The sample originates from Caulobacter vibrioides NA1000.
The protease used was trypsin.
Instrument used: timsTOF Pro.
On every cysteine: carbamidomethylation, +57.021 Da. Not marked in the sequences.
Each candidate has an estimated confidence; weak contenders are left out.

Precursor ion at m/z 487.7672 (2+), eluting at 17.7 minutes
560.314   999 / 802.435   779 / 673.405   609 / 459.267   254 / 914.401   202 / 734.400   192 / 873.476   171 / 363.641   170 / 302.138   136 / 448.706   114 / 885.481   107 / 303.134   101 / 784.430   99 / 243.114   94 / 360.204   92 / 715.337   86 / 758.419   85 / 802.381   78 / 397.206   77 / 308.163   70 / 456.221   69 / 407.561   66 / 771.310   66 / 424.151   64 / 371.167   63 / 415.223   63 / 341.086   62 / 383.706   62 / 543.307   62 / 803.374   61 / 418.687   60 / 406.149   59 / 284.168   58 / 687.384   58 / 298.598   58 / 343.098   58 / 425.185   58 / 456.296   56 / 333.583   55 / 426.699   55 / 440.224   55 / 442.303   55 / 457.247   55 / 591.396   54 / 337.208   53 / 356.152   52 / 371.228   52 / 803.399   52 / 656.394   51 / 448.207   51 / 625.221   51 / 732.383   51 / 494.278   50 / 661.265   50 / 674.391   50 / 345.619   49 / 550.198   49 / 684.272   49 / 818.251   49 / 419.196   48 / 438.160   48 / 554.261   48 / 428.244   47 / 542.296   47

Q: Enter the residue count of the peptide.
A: Residue count: 9.

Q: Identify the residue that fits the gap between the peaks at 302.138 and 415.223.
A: The separation is 113.085, consistent with leucine or isoleucine (L/I) at residue mass 113.084.

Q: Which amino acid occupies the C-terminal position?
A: Arginine (R).

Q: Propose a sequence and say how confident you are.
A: TAELTVGQR
Estimated confidence: almost certain, 99%

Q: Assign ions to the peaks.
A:
ion	m/z
b3	302.138
y6++	337.208
y3	360.204
b4-H2O	397.206
b4	415.223
y8-H2O++	428.244
y4	459.267
y5-H2O	542.296
y5	560.314
y6	673.405
y7-H2O	784.430
y7	802.435
y8	873.476

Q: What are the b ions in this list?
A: b3 and b4.

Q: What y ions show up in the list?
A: y3, y4, y5, y6, y7 and y8.

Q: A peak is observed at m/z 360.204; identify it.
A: Identity of m/z 360.204: y3 - the last 3 residues (GQR), charge 1+.